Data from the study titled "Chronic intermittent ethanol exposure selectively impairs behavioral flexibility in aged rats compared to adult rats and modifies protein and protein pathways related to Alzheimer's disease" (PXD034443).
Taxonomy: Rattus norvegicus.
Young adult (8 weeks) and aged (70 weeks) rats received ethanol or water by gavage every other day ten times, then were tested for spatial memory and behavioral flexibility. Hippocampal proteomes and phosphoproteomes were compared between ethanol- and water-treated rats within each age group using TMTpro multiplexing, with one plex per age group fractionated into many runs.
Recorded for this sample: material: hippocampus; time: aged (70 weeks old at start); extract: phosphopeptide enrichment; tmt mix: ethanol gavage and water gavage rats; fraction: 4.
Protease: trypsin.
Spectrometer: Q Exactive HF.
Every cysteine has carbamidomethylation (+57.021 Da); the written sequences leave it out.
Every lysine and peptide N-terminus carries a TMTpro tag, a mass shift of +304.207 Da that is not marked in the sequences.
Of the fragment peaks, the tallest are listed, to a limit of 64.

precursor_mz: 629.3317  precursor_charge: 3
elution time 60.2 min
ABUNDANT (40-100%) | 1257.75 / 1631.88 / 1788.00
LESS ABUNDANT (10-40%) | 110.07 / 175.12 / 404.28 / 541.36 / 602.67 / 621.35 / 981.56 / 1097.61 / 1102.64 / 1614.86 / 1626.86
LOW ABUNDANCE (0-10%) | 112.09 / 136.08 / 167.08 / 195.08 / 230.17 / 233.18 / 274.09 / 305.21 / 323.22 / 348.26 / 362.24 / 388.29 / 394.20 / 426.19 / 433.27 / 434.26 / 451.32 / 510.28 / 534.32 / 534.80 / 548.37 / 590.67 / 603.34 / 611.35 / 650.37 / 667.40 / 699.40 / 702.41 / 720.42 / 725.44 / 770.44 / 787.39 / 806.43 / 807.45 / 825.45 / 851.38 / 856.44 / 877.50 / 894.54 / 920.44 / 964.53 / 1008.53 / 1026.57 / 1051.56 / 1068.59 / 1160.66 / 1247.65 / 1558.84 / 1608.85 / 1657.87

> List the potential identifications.
GATSVSSGGLGS[Phospho]PLRR
How sure: firm, 99%

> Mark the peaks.
175.12,y1
541.36,y4
362.24,b1
433.27,b2
534.32,b3
621.35,b4
720.42,b5
807.45,b6
1008.53,b9
856.44,b15++
667.40,y6-H3PO4
981.56,y10-H3PO4
1068.59,y11-H3PO4
534.80,y11-H3PO4++
603.34,b4-H2O
702.41,b5-H2O
1247.65,b12-H3PO4
112.09,immonium R-NH3
305.21,whole tag